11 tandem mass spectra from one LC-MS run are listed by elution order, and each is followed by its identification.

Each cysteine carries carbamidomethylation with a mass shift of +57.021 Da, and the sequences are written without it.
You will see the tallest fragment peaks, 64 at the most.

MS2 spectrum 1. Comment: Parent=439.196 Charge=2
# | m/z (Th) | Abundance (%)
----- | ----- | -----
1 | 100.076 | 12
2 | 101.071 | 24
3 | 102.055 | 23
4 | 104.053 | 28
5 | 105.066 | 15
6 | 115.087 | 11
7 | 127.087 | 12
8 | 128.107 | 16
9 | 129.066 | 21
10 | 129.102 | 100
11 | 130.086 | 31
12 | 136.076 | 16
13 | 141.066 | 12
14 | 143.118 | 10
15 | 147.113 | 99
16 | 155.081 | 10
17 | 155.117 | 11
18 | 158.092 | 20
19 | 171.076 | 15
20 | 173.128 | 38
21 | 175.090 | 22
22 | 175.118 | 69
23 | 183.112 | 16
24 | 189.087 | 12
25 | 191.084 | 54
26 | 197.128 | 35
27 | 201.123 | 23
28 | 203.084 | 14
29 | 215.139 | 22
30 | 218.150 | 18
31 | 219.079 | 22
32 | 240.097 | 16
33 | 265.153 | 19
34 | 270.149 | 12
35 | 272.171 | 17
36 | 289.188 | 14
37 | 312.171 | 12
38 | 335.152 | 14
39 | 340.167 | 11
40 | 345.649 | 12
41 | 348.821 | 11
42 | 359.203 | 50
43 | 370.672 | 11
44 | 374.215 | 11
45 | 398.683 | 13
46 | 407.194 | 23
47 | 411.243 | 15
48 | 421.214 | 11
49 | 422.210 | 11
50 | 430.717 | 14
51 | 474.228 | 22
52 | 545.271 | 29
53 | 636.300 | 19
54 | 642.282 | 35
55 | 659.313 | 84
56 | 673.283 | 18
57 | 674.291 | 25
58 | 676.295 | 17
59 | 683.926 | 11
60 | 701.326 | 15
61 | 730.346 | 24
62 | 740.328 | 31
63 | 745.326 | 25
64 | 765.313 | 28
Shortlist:
* M[Oxidation]ANADSPR (confident)
Mods: oxidation on M1
Explained intensity: 32%
Neutral mass: 876.377 Da
Ion assignments: y6 at 659.313 | y1 at 175.118 | a2 at 191.084 | y3 at 359.203 | y6-NH3 at 642.282 | y5 at 545.271 | imm. M at 104.053 | y7 at 730.346 | prec-CH4SO²⁺ at 407.194 | b2 at 219.079 | y4 at 474.228 | y1-NH3 at 158.092 | y2 at 272.171 | b2-CH4SO at 155.081

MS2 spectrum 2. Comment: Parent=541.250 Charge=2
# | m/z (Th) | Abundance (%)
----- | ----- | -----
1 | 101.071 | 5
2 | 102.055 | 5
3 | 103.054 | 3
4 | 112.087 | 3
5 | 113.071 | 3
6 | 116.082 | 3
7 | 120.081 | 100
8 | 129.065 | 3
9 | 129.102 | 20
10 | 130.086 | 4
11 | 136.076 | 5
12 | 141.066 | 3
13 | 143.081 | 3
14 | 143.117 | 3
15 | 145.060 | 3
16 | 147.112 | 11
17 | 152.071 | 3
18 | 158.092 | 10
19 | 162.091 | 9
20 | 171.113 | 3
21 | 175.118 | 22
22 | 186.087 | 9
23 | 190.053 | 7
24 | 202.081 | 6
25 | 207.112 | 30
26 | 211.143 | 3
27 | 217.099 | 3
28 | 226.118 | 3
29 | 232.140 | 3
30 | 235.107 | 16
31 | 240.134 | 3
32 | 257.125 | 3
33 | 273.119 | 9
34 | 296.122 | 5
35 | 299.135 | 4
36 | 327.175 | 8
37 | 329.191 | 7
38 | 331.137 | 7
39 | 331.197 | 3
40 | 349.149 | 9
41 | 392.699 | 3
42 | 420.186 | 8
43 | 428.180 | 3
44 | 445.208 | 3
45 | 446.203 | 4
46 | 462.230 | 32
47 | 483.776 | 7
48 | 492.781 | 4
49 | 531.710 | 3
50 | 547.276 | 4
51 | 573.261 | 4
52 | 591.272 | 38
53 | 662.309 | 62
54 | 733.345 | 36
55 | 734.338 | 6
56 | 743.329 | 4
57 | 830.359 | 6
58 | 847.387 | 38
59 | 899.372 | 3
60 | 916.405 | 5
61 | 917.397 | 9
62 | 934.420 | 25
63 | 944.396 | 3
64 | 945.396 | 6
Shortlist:
* FSNAAEGTER (confident)
Mods: none
Explained intensity: 74%
Neutral mass: 1080.485 Da
Ion assignments: imm. F at 120.081 | y6 at 662.309 | y5 at 591.272 | y8 at 847.387 | y7 at 733.345 | y4 at 462.230 | a2 at 207.112 | y9 at 934.420 | y1 at 175.118 | b2 at 235.107 | y1-NH3 at 158.092 | b3 at 349.149 | y9-NH3 at 917.397 | int. SNA at 273.119 | int. NA at 186.087 | b4 at 420.186 | b3-H2O at 331.137 | y8-NH3 at 830.359 | int. SN at 202.081 | y9-H2O at 916.405 | imm. E at 102.055 | y5-H2O at 573.261 | int. AA at 143.081 | imm. R-NH3 at 112.087 | int. NAA at 257.125 | b2-H2O at 217.099

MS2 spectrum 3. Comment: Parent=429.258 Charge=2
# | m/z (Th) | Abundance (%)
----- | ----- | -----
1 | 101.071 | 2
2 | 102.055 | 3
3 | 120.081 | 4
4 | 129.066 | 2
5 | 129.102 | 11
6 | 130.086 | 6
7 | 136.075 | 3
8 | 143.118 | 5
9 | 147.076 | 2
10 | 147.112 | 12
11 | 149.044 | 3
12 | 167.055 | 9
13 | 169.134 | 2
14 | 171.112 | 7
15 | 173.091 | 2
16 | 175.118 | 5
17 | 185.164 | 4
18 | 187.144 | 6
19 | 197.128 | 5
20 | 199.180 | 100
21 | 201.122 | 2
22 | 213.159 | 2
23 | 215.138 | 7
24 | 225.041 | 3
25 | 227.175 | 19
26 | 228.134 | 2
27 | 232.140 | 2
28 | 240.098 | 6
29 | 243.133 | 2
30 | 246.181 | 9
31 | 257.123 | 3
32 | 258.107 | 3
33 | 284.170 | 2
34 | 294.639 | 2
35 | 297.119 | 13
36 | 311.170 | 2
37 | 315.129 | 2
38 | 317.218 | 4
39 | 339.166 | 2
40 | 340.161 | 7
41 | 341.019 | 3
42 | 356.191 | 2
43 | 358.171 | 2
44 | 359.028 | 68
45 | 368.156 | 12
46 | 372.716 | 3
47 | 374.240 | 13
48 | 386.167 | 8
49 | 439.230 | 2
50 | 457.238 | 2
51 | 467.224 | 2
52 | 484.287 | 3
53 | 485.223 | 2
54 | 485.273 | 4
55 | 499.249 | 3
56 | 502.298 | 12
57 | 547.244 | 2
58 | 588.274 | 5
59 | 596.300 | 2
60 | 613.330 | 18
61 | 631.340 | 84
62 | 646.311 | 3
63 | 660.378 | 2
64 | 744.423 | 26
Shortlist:
* LIEQGAVK (confident)
Mods: none
Explained intensity: 68%
Neutral mass: 856.501 Da
Ion assignments: a2 at 199.180 | y6 at 631.340 | y7 at 744.423 | b2 at 227.175 | y6-H2O at 613.330 | y4 at 374.240 | int. EQG-H2O at 297.119 | y5 at 502.298 | y1 at 147.112 | y1-H2O at 129.102 | y2 at 246.181 | int. EQGA at 386.167 | int. IE-CO at 215.138 | int. AV at 171.112 | y1-NH3 at 130.086 | int. EQ-H2O at 240.098 | int. AV-CO at 143.118 | y5-NH3 at 485.273 | y3 at 317.218 | imm. E at 102.055 | int. QGA at 257.123 | int. EQ at 258.107 | y7²⁺ at 372.716 | int. GA at 129.066 | int. IE at 243.133 | imm. Q at 101.071 | int. EQG at 315.129 | int. QGAV at 356.191 | int. GAV at 228.134

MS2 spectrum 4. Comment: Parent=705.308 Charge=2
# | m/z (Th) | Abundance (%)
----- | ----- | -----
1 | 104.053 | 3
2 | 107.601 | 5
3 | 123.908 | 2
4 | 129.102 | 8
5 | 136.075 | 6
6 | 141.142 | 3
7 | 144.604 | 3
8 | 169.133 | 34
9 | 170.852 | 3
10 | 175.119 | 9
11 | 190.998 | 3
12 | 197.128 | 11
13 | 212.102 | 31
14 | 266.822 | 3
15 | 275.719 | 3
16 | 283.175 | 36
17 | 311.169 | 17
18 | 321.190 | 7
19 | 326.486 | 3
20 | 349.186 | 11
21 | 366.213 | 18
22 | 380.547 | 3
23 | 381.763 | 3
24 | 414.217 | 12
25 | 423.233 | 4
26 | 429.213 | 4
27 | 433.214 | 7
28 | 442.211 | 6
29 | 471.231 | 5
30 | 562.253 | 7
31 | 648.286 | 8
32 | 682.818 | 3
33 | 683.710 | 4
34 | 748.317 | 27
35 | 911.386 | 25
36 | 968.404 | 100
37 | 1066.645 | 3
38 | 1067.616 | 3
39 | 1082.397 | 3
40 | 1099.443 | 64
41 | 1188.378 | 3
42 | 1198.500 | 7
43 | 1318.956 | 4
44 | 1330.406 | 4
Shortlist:
* GGPVMGYGEENGSR (confident)
Mods: none
Explained intensity: 78%
Neutral mass: 1408.601 Da
Ion assignments: y9 at 968.404 | y10 at 1099.443 | a4 at 283.175 | int. PV-CO at 169.133 | b3 at 212.102 | y7 at 748.317 | y8 at 911.386 | b4 at 311.169 | a5 at 414.217 | int. PV at 197.128 | y1 at 175.119 | y12²⁺ at 648.286 | y5 at 562.253 | y11 at 1198.500 | y4 at 433.214 | b5 at 442.211 | imm. Y at 136.075 | imm. M at 104.053

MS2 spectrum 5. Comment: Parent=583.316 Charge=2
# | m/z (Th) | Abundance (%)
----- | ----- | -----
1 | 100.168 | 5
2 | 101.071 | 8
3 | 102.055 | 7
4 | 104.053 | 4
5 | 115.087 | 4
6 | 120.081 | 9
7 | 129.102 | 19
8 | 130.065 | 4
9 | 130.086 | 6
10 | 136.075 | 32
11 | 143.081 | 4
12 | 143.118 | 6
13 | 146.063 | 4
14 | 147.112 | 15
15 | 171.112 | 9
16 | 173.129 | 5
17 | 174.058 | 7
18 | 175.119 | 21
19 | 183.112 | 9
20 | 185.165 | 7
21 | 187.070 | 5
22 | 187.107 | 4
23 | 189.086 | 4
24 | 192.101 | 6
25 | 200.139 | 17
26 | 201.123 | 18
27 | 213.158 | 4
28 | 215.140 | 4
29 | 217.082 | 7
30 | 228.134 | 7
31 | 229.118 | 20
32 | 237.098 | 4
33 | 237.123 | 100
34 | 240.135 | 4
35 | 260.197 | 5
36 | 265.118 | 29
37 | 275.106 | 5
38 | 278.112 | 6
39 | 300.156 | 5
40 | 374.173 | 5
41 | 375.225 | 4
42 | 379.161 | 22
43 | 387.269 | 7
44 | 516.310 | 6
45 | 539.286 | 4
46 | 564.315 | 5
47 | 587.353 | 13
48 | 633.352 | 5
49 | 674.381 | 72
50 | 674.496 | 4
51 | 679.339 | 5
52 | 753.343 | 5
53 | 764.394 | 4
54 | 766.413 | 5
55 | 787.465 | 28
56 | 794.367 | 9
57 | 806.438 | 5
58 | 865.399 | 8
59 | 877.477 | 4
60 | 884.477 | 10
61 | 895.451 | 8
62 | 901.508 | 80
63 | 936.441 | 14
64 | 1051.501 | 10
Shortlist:
* TYNISAELVR (confident)
Mods: none
Explained intensity: 64%
Neutral mass: 1164.617 Da
Ion assignments: a2 at 237.123 | y8 at 901.508 | y6 at 674.381 | imm. Y at 136.075 | b2 at 265.118 | y7 at 787.465 | b3 at 379.161 | y1 at 175.119 | int. IS at 201.123 | int. NI-CO at 200.139 | y5 at 587.353 | y8-NH3 at 884.477 | int. IS-H2O at 183.112 | imm. E at 102.055 | int. NI at 228.134 | y3 at 387.269 | int. LV-CO at 185.165 | int. YN at 278.112 | y4 at 516.310 | int. IS-CO at 173.129 | int. LV at 213.158

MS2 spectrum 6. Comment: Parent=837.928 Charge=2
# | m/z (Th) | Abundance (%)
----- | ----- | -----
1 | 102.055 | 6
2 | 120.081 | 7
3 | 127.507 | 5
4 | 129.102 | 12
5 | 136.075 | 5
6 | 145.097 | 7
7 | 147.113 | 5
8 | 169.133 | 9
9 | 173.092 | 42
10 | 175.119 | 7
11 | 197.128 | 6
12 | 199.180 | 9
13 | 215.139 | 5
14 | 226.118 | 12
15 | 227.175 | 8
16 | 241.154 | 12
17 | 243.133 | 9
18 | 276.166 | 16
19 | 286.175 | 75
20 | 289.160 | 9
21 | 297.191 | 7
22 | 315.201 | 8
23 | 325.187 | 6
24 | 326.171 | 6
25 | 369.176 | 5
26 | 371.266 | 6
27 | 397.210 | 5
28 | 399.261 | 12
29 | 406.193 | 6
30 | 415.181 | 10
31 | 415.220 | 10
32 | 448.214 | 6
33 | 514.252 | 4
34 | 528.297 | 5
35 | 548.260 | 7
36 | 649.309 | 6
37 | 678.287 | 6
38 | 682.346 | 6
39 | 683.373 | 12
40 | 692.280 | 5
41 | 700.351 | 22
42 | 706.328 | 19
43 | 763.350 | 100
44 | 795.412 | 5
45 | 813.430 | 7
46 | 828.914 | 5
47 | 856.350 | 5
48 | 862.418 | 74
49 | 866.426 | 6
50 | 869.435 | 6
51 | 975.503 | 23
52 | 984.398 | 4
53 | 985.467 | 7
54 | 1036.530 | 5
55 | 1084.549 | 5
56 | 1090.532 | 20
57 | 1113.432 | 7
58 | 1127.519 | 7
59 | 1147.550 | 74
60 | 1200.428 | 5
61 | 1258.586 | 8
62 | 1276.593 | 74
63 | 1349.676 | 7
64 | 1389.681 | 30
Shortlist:
* TAIIEGDIVGGTCVNR (confident)
Mods: only the fixed ones
Explained intensity: 74%
Neutral mass: 1673.841 Da
Ion assignments: y7 at 763.350 | b3 at 286.175 | y11 at 1147.550 | y12 at 1276.593 | y8 at 862.418 | b2 at 173.092 | y13 at 1389.681 | y9 at 975.503 | b7 at 700.351 | y10 at 1090.532 | y6 at 706.328 | b4 at 399.261 | int. IEGD at 415.181 | int. II-CO at 199.180 | y2 at 289.160 | int. IE at 243.133 | int. II at 227.175 | y12-H2O at 1258.586 | y1 at 175.119 | y4 at 548.260 | b8 at 813.430 | a2 at 145.097 | y5 at 649.309 | b7-H2O at 682.346 | a4 at 371.266 | imm. E at 102.055 | b5 at 528.297 | int. IE-CO at 215.139 | prec-H2O²⁺ at 828.914

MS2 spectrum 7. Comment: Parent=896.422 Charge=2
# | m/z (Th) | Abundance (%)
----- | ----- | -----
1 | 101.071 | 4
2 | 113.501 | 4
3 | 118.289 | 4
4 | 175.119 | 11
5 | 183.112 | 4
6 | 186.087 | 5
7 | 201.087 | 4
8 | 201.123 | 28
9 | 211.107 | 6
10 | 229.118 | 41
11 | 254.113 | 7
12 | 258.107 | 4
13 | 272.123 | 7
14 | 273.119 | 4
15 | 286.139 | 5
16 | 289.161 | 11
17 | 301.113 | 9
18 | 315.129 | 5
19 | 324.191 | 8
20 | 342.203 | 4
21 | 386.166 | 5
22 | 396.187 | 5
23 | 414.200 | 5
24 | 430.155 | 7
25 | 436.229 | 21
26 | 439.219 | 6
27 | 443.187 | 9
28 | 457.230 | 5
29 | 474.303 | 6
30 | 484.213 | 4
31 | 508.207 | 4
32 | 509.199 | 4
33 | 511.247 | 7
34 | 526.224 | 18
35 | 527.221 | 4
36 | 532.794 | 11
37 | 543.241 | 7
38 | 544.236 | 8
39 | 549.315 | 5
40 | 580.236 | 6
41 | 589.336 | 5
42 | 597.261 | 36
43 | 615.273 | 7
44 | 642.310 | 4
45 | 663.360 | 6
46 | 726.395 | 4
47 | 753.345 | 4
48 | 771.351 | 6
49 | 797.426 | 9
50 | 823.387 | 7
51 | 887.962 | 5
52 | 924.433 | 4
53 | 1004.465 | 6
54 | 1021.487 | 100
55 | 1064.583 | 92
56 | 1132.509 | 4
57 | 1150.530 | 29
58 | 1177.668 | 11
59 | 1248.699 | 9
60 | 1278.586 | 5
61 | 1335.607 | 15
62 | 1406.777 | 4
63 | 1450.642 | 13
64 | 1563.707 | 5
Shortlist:
* EVLDGQEPTCNIFNR (confident)
Mods: only the fixed ones
Explained intensity: 57%
Neutral mass: 1790.829 Da
Ion assignments: y8 at 1021.487 | b2 at 229.118 | y9 at 1150.530 | a2 at 201.123 | y3 at 436.229 | y11 at 1335.607 | y12 at 1450.642 | y2 at 289.161 | y1 at 175.119 | int. DGQ at 301.113 | b3-H2O at 324.191 | y8²⁺ at 511.247 | y6 at 823.387 | int. DGQE at 430.155 | b2-H2O at 211.107 | y5 at 663.360 | b4-H2O at 439.219 | b7 at 771.351 | y8-NH3 at 1004.465 | int. GQE at 315.129 | y10 at 1278.586 | int. LDG at 286.139 | int. LDGQ at 414.200 | int. GQ at 186.087 | y4 at 549.315 | b4 at 457.230 | y13 at 1563.707 | b6 at 642.310 | b7-H2O at 753.345 | int. QE at 258.107 | b3 at 342.203 | y9-H2O at 1132.509 | imm. Q at 101.071 | y7 at 924.433

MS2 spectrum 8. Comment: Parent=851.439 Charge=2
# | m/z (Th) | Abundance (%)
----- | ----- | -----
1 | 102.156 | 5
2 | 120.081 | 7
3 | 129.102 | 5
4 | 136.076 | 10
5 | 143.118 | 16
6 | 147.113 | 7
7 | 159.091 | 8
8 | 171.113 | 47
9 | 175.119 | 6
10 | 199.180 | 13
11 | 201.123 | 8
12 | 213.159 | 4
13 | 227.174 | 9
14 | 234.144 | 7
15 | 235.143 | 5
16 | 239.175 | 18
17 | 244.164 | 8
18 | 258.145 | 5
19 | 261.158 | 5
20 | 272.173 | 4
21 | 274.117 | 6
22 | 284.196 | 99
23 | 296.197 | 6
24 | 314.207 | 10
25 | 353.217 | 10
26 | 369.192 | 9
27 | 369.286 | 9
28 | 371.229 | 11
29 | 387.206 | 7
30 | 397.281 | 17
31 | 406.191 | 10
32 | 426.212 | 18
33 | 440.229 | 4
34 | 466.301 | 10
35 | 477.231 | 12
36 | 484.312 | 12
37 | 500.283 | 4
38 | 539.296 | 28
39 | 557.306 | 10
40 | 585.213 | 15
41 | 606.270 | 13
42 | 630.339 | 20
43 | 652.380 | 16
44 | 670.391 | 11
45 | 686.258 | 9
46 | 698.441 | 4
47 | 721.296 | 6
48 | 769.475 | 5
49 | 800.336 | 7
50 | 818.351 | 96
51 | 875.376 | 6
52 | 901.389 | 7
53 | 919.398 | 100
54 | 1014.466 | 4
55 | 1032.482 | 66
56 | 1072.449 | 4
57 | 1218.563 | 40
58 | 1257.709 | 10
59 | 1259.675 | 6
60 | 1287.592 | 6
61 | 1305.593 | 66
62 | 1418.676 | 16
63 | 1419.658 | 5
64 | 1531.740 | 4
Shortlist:
* AVIISWITPDEAGDSK (confident)
Mods: none
Explained intensity: 76%
Neutral mass: 1700.863 Da
Ion assignments: y9 at 919.398 | b3 at 284.196 | y8 at 818.351 | y12 at 1305.593 | y10 at 1032.482 | b2 at 171.113 | y11 at 1218.563 | b4 at 397.281 | y13 at 1418.676 | a2 at 143.118 | b6-H2O at 652.380 | int. PDEAGD at 585.213 | y6 at 606.270 | int. II-CO at 199.180 | y5 at 477.231 | b5 at 484.312 | b6 at 670.391 | y4 at 406.191 | int. IIS at 314.207 | b5-H2O at 466.301 | int. II at 227.174 | a4 at 369.286 | imm. W at 159.091 | int. IS at 201.123 | y2 at 234.144 | y9-H2O at 901.389 | y1 at 147.113 | y8-H2O at 800.336 | int. IIS-H2O at 296.197 | int. SW at 274.117 | y12-H2O at 1287.592 | y7 at 721.296 | y1-H2O at 129.102 | int. VI at 213.159 | int. IISW at 500.283 | y10-H2O at 1014.466

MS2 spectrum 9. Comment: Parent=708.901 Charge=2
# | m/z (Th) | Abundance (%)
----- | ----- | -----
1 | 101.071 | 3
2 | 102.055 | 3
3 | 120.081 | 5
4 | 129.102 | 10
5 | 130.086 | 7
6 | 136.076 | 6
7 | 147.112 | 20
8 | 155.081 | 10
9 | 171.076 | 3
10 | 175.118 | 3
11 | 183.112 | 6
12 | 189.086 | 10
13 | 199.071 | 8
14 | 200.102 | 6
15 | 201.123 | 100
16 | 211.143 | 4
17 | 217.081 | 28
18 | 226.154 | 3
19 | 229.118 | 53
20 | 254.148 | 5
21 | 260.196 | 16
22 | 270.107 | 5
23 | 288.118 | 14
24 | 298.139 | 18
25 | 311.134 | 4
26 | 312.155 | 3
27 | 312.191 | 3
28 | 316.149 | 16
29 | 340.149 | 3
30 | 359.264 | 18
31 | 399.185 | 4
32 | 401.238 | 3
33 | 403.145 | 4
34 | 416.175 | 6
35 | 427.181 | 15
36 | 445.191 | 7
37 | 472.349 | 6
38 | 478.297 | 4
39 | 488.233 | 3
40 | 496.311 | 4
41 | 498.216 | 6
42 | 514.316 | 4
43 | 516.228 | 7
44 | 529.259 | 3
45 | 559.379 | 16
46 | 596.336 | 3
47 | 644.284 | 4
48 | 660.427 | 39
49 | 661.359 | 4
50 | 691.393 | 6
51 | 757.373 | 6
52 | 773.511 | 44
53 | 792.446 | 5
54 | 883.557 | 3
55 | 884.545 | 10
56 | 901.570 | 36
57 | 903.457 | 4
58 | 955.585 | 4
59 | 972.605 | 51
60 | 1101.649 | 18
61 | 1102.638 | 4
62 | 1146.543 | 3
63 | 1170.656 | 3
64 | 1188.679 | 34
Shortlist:
* DLSEAQLTSIVLK (confident)
Mods: none
Explained intensity: 86%
Neutral mass: 1415.787 Da
Ion assignments: a2 at 201.123 | b2 at 229.118 | y9 at 972.605 | y7 at 773.511 | y6 at 660.427 | y8 at 901.570 | y11 at 1188.679 | int. SE at 217.081 | y1 at 147.112 | b3-H2O at 298.139 | y3 at 359.264 | y10 at 1101.649 | y2 at 260.196 | y5 at 559.379 | b3 at 316.149 | b4-H2O at 427.181 | int. SEA at 288.118 | y8-NH3 at 884.545 | int. TS at 189.086 | y1-H2O at 129.102 | int. SE-H2O at 199.071 | b5 at 516.228 | b4 at 445.191 | y1-NH3 at 130.086 | y4 at 472.349 | b5-H2O at 498.216 | int. AQ at 200.102 | int. SEAQ at 416.175 | b7 at 757.373 | int. SEA-H2O at 270.107 | y9-NH3 at 955.585 | b6 at 644.284 | y9-NH3²⁺ at 478.297 | a5 at 488.233 | int. TS-H2O at 171.076 | int. TSIV at 401.238 | imm. E at 102.055 | imm. Q at 101.071 | y8-H2O at 883.557

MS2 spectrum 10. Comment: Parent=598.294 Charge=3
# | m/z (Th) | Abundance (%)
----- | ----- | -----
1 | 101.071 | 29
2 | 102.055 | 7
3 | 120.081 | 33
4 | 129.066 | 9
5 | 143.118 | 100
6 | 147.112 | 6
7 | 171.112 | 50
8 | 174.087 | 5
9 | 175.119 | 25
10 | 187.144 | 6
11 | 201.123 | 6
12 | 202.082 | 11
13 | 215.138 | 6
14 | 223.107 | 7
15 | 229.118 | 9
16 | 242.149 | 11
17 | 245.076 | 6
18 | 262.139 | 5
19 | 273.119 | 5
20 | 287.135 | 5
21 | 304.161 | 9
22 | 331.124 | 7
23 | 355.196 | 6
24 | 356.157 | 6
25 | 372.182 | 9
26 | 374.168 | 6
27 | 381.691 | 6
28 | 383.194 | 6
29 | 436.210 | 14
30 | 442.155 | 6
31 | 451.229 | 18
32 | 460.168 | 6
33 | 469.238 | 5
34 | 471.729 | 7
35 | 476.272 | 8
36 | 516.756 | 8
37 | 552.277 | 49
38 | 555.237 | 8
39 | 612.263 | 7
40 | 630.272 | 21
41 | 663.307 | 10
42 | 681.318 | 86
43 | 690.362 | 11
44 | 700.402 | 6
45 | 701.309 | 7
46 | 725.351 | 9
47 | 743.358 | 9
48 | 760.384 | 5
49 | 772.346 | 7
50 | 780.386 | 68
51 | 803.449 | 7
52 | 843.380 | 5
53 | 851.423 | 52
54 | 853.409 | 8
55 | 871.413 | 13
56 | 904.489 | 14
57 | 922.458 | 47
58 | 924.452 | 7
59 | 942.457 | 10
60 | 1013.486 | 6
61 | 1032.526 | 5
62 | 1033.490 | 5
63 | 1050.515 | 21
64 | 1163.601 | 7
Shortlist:
* AVGGTDELQAAVETFER (confident)
Mods: none
Explained intensity: 77%
Neutral mass: 1791.860 Da
Ion assignments: a2 at 143.118 | y5 at 681.318 | y6 at 780.386 | y7 at 851.423 | b2 at 171.112 | y4 at 552.277 | y8 at 922.458 | imm. F at 120.081 | imm. Q at 101.071 | y1 at 175.119 | b7 at 630.272 | y9 at 1050.515 | y3 at 451.229 | b9 at 871.413 | int. LQ at 242.149 | y5-H2O at 663.307 | b10 at 942.457 | y2 at 304.161 | int. VE at 229.118 | b8 at 743.358 | b8-H2O at 725.351 | b9-H2O at 853.409 | y9-H2O²⁺ at 516.756 | y10 at 1163.601 | b7-H2O at 612.263 | imm. E at 102.055 | int. GGTD at 331.124 | int. VE-CO at 201.123 | y6-H2O²⁺ at 381.691 | int. DE at 245.076 | b11 at 1013.486 | y9-NH3 at 1033.490 | y2-NH3 at 287.135
Likely co-fragmented peptide: NSATIQFQTLDVTLDK/3 at m/z 598.65, with y1 at 147.112 | b2 at 202.082 | y2 at 262.139 | b3 at 273.119 | b4 at 374.168 | y4 at 476.272 | y6 at 690.362 | y7 at 803.449

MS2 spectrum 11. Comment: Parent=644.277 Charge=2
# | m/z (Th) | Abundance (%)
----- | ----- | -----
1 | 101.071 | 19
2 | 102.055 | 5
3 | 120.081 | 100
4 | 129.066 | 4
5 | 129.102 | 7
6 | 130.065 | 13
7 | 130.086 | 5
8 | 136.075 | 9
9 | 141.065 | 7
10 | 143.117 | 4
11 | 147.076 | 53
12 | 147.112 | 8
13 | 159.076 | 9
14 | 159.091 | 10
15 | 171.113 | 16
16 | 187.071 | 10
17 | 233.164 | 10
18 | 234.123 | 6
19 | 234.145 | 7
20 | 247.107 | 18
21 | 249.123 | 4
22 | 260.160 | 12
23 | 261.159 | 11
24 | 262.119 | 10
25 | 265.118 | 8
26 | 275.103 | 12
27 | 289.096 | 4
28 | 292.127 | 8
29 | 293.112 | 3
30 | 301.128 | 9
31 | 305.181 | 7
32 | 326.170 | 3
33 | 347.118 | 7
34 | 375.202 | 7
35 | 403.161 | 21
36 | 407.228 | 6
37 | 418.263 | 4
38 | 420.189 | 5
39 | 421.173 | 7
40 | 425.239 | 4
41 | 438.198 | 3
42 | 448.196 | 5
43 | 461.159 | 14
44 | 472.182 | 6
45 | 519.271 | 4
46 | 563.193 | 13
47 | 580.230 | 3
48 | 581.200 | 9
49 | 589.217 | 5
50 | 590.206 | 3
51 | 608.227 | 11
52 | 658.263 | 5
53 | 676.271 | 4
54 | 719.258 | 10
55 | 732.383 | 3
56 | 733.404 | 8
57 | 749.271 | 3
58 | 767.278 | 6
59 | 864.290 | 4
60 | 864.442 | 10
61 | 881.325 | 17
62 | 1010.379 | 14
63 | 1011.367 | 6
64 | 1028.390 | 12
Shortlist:
* EYQCWNFLGA (confident)
Mods: only the fixed ones
Explained intensity: 74%
Neutral mass: 1286.539 Da
Ion assignments: imm. F at 120.081 | y2 at 147.076 | b3-H2O at 403.161 | imm. Q at 101.071 | b6 at 881.325 | int. LG at 171.113 | int. CWN at 461.159 | b7-H2O at 1010.379 | b4-H2O at 563.193 | b7 at 1028.390 | b2-H2O at 275.103 | y3 at 260.160 | int. CWNF at 608.227 | int. FL at 261.159 | int. NF at 262.119 | int. FL-CO at 233.164 | imm. W at 159.091 | imm. Y at 136.075 | b4 at 581.200 | int. WN at 301.128 | a2 at 265.118 | int. YQ at 292.127 | b3 at 421.173 | int. CW at 347.118 | int. NFL at 375.202 | b7-NH3 at 1011.367 | b5 at 767.278 | y4 at 407.228 | int. NF-CO at 234.123 | int. QCWN at 589.217 | int. WNF at 448.196 | a1 at 102.055 | int. QC at 289.096 | y2-H2O at 129.066 | int. LG-CO at 143.117 | b6-NH3 at 864.290 | b2 at 293.112 | b5-H2O at 749.271

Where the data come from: organism=Marchantia polymorpha. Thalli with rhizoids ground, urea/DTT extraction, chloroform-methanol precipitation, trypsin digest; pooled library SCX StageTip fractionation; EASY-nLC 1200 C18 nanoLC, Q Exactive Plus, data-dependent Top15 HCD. Recorded for this sample: run type: fraction series; material: thallus with rhizoids; pooled conditions: Tak-1, Tak-2, Mpfer-1, Mpmri-1; extract: strong cation exchange fractionation; fraction: SCX fraction 5. The protein sample was treated with trypsin for digestion. The mass spectrometer used was Q Exactive Plus, with HCD as the fragmentation method.